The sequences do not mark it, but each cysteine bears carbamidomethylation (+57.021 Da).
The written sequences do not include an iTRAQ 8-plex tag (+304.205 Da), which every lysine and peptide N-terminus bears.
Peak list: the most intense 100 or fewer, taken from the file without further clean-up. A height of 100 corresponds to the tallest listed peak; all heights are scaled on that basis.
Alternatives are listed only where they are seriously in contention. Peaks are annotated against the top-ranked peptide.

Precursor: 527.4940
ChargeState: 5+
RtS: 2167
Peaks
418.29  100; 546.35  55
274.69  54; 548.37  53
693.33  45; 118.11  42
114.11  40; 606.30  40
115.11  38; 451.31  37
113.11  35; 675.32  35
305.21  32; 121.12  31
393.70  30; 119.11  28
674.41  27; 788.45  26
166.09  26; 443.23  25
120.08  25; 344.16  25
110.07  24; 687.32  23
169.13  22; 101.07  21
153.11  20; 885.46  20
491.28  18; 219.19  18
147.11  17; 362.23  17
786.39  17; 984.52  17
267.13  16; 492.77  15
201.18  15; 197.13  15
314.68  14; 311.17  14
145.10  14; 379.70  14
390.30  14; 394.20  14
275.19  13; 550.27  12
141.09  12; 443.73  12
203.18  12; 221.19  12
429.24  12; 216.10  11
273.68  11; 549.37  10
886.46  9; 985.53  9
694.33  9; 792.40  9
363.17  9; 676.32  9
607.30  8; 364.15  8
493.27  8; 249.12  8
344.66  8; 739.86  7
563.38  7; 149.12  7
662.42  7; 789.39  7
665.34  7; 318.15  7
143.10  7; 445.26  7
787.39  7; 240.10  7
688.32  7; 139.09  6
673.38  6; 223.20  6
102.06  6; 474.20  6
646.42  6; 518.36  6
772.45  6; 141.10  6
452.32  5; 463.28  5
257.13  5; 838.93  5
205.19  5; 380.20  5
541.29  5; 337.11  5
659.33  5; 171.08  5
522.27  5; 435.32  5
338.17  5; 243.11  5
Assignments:
102.06: Imm-E
110.07: Imm-H
113.11: tag reporter
114.11: tag reporter
115.11: tag reporter
118.11: tag reporter
119.11: tag reporter
121.12: tag reporter
274.69: y2^2
275.19: y2^2+i
305.21: intact tag
311.17: int PVN
362.23: b1
451.31: y1
452.32: y1+i
463.28: a2
491.28: b2
548.37: y2
549.37: y2+i
606.30: b3
607.30: b3+i
662.42: y3
665.34: a4
675.32: b4-H2O
676.32: b4-H2O+i
687.32: int PDTVHH
688.32: int PDTVHH+i
693.33: b4
694.33: b4+i
739.86: b11^2
789.39: b12^2
792.40: b5
838.93: b13^2
Best candidate: GEDSVPDTVHHVVVPVNPK
Estimated confidence: near certain
Chemical formula: C103[13C]14H189N31[15N]2O35
Error: -3.7 ppm
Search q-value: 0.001
Protein: ATP-dependent RNA helicase (DDX1, A0A452E6Q6)
Location: 433-451
Protein's organism: Capra hircus
Measured neutral mass: 2632.434 Da

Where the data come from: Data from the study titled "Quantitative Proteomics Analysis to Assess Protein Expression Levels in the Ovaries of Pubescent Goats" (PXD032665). Species: Capra hircus. Sample details: strain: Anhui white goat; material: ovary; itraq mix: prepubertal and pubertal ovaries. Protease for the digest: trypsin. Analysis was carried out on Q Exactive HF.